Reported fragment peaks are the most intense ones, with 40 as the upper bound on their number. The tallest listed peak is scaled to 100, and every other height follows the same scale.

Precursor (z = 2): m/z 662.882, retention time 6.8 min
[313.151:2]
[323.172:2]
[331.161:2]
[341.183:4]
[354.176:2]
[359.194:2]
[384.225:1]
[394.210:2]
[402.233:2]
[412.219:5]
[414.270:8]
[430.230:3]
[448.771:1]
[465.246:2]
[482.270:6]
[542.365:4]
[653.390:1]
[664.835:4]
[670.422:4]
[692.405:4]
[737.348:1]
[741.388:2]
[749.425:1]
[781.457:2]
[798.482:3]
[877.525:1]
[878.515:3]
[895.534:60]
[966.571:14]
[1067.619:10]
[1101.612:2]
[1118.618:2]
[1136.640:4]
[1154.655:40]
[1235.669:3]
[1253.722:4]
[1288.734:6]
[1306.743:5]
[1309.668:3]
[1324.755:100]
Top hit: AVSTAPQQKPIGK [secure, 99%]
Modified residues: none
Elemental formula: C58H101N17O18
Theoretical neutral mass: 1323.7510 Da
Backbone bonds with an ion: 9 of 12
Protein: SRSF protein kinase 2 (Srpk2, O54781)
Protein's organism: Mus musculus
Specificity: one end was not made by the enzyme
Order taken from the database: P10-K13
Annotation:
[313.151:2] none
[323.172:2] none
[331.161:2] none
[341.183:4] b4-H2O
[354.176:2] internal-PQQ
[359.194:2] b4
[384.225:1] none
[394.210:2] none
[402.233:2] a5
[412.219:5] b5-H2O
[414.270:8] y4
[430.230:3] b5
[448.771:1] none
[465.246:2] none
[482.270:6] internal-PQQK
[542.365:4] y5
[653.390:1] none
[664.835:4] none
[670.422:4] y6
[692.405:4] internal-PQQKPI
[737.348:1] none
[741.388:2] none
[749.425:1] none
[781.457:2] y7-NH3
[798.482:3] y7
[877.525:1] none
[878.515:3] y8-NH3
[895.534:60] y8
[966.571:14] y9
[1067.619:10] y10
[1101.612:2] none
[1118.618:2] none
[1136.640:4] y11-H2O
[1154.655:40] y11
[1235.669:3] none
[1253.722:4] y12
[1288.734:6] none
[1306.743:5] none
[1309.668:3] none
[1324.755:100] precursor

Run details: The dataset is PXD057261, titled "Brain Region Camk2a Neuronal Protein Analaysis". In terms of species, the sample is from Mus musculus. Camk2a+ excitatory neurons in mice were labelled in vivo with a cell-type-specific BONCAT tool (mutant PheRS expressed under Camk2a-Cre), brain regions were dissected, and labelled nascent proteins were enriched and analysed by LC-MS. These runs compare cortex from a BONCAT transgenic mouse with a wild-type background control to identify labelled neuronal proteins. Sample details: extract: BONCAT-labelled protein enrichment (DBCO beads). Digested with trypsin. Mass spectrometer: timsTOF Pro.